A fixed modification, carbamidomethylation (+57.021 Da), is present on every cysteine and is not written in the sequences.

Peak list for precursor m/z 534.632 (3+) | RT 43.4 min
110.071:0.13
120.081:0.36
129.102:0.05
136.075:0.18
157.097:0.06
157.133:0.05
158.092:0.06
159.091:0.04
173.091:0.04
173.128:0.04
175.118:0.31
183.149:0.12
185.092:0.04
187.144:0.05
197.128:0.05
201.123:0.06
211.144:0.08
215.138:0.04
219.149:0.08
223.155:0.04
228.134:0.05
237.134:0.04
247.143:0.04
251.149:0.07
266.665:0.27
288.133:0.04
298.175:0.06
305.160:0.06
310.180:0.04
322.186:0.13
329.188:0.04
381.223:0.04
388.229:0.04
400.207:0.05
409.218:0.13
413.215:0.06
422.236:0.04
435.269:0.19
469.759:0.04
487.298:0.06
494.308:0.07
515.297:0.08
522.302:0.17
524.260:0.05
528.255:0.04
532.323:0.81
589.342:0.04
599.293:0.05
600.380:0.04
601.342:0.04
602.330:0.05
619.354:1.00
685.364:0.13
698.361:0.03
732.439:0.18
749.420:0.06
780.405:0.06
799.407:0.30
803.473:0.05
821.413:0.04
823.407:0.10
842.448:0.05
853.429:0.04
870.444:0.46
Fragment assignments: 110.071 (immonium H) | 120.081 (immonium F) | 136.075 (immonium Y) | 157.097 (int. SP-28) | 158.092 (y1-17) | 173.091 (b2) | 173.128 (int. TV-28) | 175.118 (y1) | 183.149 (int. PL-28) | 185.092 (int. SP) | 201.123 (int. TV) | 211.144 (int. PL) | 223.155 (int. HL-28) | 237.134 (int. VH) | 251.149 (int. HL) | 266.665 (y4(2+)) | 298.175 (int. LSP) | 305.160 (y2-17) | 310.180 (y5(2+)) | 322.186 (y2) | 381.223 (a4) | 400.207 (b7(2+)) | 409.218 (b4) | 435.269 (y3) | 494.308 (a5) | 515.297 (y4-17) | 522.302 (b5) | 528.255 (int. HLYN) | 532.323 (y4) | 601.342 (y5-18) | 602.330 (y5-17) | 619.354 (y5) | 685.364 (b6) | 732.439 (y6) | 799.407 (b7) | 803.473 (y7) | 842.448 (a8) | 870.444 (b8)
Sequence: ATVHLYNALSPLFR, probability 50% / ATVHLYNALSPIFR, probability 50%

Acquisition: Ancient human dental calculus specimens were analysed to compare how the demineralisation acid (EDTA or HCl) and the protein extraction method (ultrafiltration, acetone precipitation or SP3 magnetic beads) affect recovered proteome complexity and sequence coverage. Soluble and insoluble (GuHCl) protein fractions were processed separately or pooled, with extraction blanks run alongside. The sample: organism: Homo sapiens; material: ancient dental calculus; protein fraction: insoluble (GuHCl). Protein cleavage by trypsin.